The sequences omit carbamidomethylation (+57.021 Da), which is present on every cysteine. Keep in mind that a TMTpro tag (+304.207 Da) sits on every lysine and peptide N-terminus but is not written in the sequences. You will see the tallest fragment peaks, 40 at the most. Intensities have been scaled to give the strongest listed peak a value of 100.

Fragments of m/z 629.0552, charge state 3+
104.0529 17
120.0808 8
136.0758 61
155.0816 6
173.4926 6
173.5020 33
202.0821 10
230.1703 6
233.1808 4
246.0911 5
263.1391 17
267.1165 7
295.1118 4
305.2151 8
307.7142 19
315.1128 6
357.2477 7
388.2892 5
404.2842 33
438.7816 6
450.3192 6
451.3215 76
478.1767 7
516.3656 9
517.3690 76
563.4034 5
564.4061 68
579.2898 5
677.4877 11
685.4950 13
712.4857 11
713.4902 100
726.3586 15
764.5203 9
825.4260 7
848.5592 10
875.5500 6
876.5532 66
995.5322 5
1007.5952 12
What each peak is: {"y1+ +K": 451.32, "y2+ +L": 564.41, "y3+ +L": 677.49, "y4+ +S": 764.52, "b1+ +V": 404.28, "b2+ +L": 517.37, "b4+ +PV": 713.49, "b5+ +Y": 876.55, "b6+ +M": 1007.60, "a4+": 685.50, "a5+": 848.56, "internal NS": 202.08, "internal MN": 246.09, "internal VY": 263.14, "internal YM-CO": 267.12, "internal YM": 295.11, "imm(M)": 104.05, "imm(Y)": 136.08, "whole tag": 305.22}
Best candidate: VLPVYMNSLLK
Confidence in the match: firm
Next best: none close
Calculated monoisotopic mass: 1884.1404 Da
Mass error: +1.8 ppm
Share of listed intensity explained: 77%
Backbone bonds with an ion: 9 of 10
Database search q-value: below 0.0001
Observed mass: 1884.144 Da

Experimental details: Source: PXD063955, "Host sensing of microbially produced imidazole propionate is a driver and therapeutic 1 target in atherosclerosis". Species of origin: Mus musculus. The digest was prepared with trypsin. MS/MS on Orbitrap Fusion, fragmentation by HCD.